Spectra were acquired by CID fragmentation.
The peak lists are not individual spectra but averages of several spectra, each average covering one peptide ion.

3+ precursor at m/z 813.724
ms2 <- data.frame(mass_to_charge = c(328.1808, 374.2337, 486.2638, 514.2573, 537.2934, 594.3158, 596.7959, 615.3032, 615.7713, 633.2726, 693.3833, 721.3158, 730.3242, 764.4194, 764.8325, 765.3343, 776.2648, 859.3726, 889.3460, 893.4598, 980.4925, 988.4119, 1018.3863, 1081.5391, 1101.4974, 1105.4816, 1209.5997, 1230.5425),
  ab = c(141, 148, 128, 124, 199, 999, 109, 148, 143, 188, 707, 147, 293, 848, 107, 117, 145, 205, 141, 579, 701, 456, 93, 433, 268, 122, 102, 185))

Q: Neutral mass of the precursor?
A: A neutral mass of 2438.150 Da follows from (m/z − 1.00728) × 3.

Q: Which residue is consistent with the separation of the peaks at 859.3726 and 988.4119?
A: A gap of 129.0393 fits glutamate (E), residue mass 129.0426.

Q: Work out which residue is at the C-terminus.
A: The residue is lysine (K).

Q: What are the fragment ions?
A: 374.2337 (y_4); 537.2934 (y_5); 594.3158 (y_6); 693.3833 (y_7); 764.4194 (y_8); 893.4598 (y_9); 980.4925 (y_10); 1081.5391 (y_11); 1209.5997 (y_12); 328.1808 (b_3); 514.2573 (b_4); 615.3032 (b_5); 730.3242 (b_6); 859.3726 (b_7); 988.4119 (b_8); 1101.4974 (b_9); 1230.5425 (b_10); 596.7959 (y_12-NH3++); 1105.4816 (y_20-NH3++); 486.2638 (a_4)

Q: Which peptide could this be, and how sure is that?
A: IVDWTDEELEQTSEAVGYGAVK 99%

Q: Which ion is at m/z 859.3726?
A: At m/z 859.3726: b_7, corresponding to the first 7 residues (IVDWTDE), charge 1+.

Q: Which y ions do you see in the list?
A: y4, y5, y6, y7, y8, y9, y10, y11 and y12.

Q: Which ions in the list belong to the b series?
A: b3, b4, b5, b6, b7, b8, b9 and b10.